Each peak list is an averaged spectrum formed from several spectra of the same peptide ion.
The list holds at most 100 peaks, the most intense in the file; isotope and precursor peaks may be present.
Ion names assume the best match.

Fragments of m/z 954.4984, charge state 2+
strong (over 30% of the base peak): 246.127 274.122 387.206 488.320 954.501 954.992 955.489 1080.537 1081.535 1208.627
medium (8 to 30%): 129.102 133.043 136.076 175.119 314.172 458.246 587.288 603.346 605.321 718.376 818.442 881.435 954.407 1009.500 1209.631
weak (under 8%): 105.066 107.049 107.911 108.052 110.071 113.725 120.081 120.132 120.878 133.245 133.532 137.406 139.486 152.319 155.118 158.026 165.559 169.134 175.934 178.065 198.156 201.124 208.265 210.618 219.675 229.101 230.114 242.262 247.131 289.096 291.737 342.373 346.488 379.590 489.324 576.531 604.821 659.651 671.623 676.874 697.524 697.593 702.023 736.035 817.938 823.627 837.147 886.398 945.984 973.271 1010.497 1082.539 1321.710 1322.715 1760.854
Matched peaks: 175.119 = y1 +R; 488.320 = y4 +IVT; 603.346 = y5 +D; 718.376 = y6 +D; 881.435 = y7 +Y; 1009.500 = y8 +Q; 1080.537 = y9 +A; 1208.627 = y10 +K; 604.821 = y10++; 1321.710 = y11 +I; 817.938 = y14++ +IAE; 274.122 = b2 +C(+57.02)I; 387.206 = b3 +I; 458.246 = b4 +A; 587.288 = b5 +E; 133.043 = a1; 246.127 = a2; 945.984 = p-NH3++; 954.501 = p++; 201.124 = internal VT; 314.172 = internal IAE; 136.076 = imm. Y; 247.131 = a2 iso1; 489.324 = y4 iso1; 818.442 = y14++ iso1; 954.992 = p++ iso1; 955.489 = p++ iso2; 1010.497 = y8 iso1; 1081.535 = y9 iso1; 1082.539 = y9 iso2; 1209.631 = y10 iso1; 1322.715 = y11 iso1
Potential peptides:
  C(+57.02)IIAEIKAQYDDIVTR: very strong
Modifications: carbamidomethylation on C1 | Formula: C83H138N22O27S | Calculated mass: 1906.9822 Da | Bond coverage: 12 of 15 | Stretches of unproven order: C1-I2, I13-T15

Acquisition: The sample was sourced from Homo sapiens. The technique used to fragment the peptides was HCD.